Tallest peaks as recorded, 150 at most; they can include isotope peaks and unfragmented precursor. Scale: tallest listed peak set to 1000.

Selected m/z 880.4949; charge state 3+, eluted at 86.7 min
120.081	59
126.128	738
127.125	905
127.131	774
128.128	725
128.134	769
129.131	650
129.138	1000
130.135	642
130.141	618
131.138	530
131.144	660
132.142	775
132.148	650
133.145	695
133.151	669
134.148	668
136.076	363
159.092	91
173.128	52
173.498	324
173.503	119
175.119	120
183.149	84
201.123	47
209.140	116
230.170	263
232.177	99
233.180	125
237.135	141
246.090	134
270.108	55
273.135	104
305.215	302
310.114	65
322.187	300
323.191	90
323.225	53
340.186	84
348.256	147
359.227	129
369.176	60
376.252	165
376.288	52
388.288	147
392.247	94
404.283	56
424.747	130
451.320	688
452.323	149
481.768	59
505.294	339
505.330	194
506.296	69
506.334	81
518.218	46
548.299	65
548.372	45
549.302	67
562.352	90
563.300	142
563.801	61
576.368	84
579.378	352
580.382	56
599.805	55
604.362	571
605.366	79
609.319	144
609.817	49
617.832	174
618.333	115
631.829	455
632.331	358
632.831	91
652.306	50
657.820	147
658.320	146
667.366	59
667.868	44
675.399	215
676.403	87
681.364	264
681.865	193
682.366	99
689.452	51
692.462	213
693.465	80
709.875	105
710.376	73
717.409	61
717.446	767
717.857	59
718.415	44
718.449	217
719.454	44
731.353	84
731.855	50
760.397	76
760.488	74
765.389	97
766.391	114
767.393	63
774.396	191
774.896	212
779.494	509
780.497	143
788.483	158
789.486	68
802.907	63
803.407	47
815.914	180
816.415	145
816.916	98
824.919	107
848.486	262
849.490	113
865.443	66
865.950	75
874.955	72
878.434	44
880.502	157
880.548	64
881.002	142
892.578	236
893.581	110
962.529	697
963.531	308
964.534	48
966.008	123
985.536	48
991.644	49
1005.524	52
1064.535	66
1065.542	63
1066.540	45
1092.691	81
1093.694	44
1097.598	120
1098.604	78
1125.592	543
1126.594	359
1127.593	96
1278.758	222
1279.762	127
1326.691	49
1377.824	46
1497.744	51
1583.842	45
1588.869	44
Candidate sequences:
1. [+304.2071]-AEVIMNYHVGETVLSLQK[+304.2071] (confident)
PTMs: a TMTpro tag on the N-terminus and a TMTpro tag on K18; Calculated monoisotopic mass: 2638.4650 Da; Intensity explained: 78%; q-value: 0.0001; Precursor neutral mass: 2638.463 Da; Residues the ladder does not order: none
Peak identities: tag reporter at 126.128, tag reporter at 127.125, tag reporter at 127.131, tag reporter at 128.128, tag reporter at 128.134, tag reporter at 129.131, tag reporter at 129.138, tag reporter at 130.135, tag reporter at 130.141, tag reporter at 131.138, tag reporter at 131.144, tag reporter at 132.142, tag reporter at 132.148, tag reporter at 133.145, tag reporter at 133.151, tag reporter at 134.148, immonium Y at 136.076, internal TV-CO at 173.128, internal TV at 201.123, internal HV-CO at 209.140, internal HV at 237.135, internal MN at 246.090, intact tag at 305.215, a1 at 348.256, b1 at 376.252, y1 at 451.320, y1+i at 452.323, b2 at 505.294, b2+i at 506.296, y2-NH3 at 562.352, a3 at 576.368, y2 at 579.378, y2+i at 580.382, b3 at 604.362, b3+i at 605.366, b8^2 at 631.829, b8^2+i at 632.331, b8^2+2i at 632.831, b9^2 at 681.364, b9^2+i at 681.865, b9^2+2i at 682.366, a4 at 689.452, y3 at 692.462, y3+i at 693.465, b10^2 at 709.875, b10^2+i at 710.376, b4 at 717.446, b4+i at 718.449, b4+2i at 719.454, b11-H2O^2 at 765.389, b11^2 at 774.396, b11^2+i at 774.896, y4 at 779.494, y4+i at 780.497, b12-H2O^2 at 815.914, b12-H2O^2+i at 816.415, b12-H2O^2+2i at 816.916, b12^2 at 824.919, b5 at 848.486, b5+i at 849.490, b13-H2O^2 at 865.443, b13-H2O^2+i at 865.950, y5 at 892.578, y5+i at 893.581, b6 at 962.529, b6+i at 963.531, b6+2i at 964.534, y6 at 991.644, y7 at 1092.691, y7+i at 1093.694, a7 at 1097.598, a7+i at 1098.604, b7 at 1125.592, b7+i at 1126.594, b7+2i at 1127.593, y9 at 1278.758, y9+i at 1279.762, y10 at 1377.824

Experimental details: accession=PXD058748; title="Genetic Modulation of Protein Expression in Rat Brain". Sample source (organism): Rattus norvegicus. Recorded for this sample: material: whole brain. The enzyme used for digestion was trypsin. The instrument in this experiment was Orbitrap Fusion; ions were fragmented by HCD.